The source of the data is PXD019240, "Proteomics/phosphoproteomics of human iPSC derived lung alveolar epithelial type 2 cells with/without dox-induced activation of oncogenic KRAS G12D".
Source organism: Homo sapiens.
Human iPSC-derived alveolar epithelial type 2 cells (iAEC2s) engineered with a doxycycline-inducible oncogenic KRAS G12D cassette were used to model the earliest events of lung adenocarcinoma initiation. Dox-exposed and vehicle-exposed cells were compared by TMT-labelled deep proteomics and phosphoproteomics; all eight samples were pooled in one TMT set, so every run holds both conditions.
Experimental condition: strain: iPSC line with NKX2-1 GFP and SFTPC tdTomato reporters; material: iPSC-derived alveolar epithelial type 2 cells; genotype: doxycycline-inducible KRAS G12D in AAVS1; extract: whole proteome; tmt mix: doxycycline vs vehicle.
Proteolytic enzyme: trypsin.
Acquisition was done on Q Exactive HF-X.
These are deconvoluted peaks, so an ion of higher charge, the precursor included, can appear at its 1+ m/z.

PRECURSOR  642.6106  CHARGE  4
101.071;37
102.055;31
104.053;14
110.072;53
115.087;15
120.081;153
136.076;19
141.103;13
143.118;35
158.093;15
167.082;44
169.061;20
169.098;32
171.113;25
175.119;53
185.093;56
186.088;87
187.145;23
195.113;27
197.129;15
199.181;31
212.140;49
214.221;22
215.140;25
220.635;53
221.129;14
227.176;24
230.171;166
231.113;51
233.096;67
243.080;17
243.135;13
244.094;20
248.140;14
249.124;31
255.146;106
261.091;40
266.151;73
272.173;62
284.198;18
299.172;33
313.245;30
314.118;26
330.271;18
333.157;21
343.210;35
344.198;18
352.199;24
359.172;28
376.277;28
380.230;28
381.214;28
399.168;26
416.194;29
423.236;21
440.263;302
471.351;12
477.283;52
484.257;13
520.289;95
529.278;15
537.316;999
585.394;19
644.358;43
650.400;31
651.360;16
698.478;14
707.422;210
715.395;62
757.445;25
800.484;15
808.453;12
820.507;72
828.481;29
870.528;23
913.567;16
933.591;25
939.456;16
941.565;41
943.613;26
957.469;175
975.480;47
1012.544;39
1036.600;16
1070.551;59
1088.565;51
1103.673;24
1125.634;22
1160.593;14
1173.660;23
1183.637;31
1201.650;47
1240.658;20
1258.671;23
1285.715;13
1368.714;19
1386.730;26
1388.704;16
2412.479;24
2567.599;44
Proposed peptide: EMAGDNK(tmt)LLGQFTLIGIPPAPR
ID confidence: confident
Molecular formula: C113[13C]4H192N29[15N]O32S | Calculated mass: 2566.4144 Da | Precursor mass error: -0.4 ppm | Explained intensity: 77% | Cleavages seen: 15 of 21 | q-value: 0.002 | Source protein: Stress-70 protein, mitochondrial (HSPA9, P38646) | Protein's organism: Homo sapiens | Precursor neutral mass: 2566.413 Da
Peak identities: y(5)+ (537.32); y(4)+ (440.26); y(7)+ (707.42); b(7)-H2O+ (957.47); cleaved tag (230.17); F immonium (120.08); y(2)-NH3+ (255.15); y(5)-NH3+ (520.29); int. GQ (186.09); int. PPA (266.15); y(8)+ (820.51); a(2)+ (233.10); y(2)+ (272.17); b(8)-H2O+ (1070.55); y(4)++ (220.64); y(1)+ (175.12); b(8)+ (1088.57); int. FT-H2O (231.11); b(7)+ (975.48); b(9)+ (1201.65); int. GDNK(tmt) (644.36); b(2)+ (261.09); Q immonium (101.07); int. LG-CO (143.12); y(3)+ (343.21); int. LGQ (299.17); int. PA (169.10); int. FT (249.12); b(9)-H2O+ (1183.64); int. LL-CO (199.18); y(6)+ (650.40); a(1)+ (102.06); int. PP (195.11); b(11)+ (1386.73); b(3)-H2O+ (314.12); y(9)+ (933.59); int. LG (171.11); int. TL (215.14); int. LL (227.18); int. TL-CO (187.15); a(9)+ (1173.66); b(10)+ (1258.67); y(4)-NH3+ (423.24); int. GQF (333.16); b(10)-H2O+ (1240.66); int. AGD (244.09); b(11)-H2O+ (1368.71); int. NK(tmt)L (585.39); int. LLG (284.20); b(2)-H2O+ (243.08); y(1)-NH3+ (158.09); int. TL-H2O (197.13); int. FT-CO (221.13); int. NK(tmt)LL (698.48); M immonium (104.05); int. PA-CO (141.10); int. K(tmt)L (471.35)